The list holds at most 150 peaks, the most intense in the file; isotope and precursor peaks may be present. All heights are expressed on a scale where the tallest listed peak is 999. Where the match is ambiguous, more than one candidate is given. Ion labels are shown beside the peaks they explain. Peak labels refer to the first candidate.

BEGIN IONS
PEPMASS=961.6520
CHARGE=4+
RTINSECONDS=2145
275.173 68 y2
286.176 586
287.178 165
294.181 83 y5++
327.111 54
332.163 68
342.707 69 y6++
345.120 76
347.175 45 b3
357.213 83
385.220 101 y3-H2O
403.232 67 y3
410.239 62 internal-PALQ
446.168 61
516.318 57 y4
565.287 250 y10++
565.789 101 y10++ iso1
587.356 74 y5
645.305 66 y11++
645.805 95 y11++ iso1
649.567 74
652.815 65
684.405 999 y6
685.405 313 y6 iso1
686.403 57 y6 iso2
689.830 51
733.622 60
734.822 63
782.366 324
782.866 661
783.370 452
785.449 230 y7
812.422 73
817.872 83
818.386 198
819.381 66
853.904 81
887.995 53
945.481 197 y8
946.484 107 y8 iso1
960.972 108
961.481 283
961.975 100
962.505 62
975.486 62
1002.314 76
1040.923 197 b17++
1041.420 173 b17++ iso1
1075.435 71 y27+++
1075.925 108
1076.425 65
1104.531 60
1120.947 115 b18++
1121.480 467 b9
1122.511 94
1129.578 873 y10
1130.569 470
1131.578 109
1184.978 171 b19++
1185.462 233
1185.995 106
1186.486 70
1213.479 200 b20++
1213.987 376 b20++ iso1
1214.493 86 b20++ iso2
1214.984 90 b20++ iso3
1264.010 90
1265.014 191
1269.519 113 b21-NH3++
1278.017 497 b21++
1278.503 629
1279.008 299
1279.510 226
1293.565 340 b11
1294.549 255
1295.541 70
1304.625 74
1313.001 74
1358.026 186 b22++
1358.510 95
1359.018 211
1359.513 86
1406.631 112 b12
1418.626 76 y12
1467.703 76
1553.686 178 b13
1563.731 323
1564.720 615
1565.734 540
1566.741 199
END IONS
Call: FAQSWRTEDGDLFC(cam)HDDC(cam)QGEC(cam)PSC(cam)TPALQQK
Match probability: 99%
PTMs: carbamidomethylation on C14, carbamidomethylation on C18, carbamidomethylation on C22 and carbamidomethylation on C25; Molecular formula: C159H235N47O57S4; Matched intensity: 44%; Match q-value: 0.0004; Measured neutral mass: 3842.579 Da; Residues whose order the peaks leave open: F1-Q3, S4-W5, R6-D9, G10-D11, C14-D17, P23-S24, Q31-K32

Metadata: The sample material stems from Salmo salar. Conditions of this sample: material: skin mucus; time: 7 weeks of feeding. Protease: trypsin. Instrument: Q Exactive, HCD.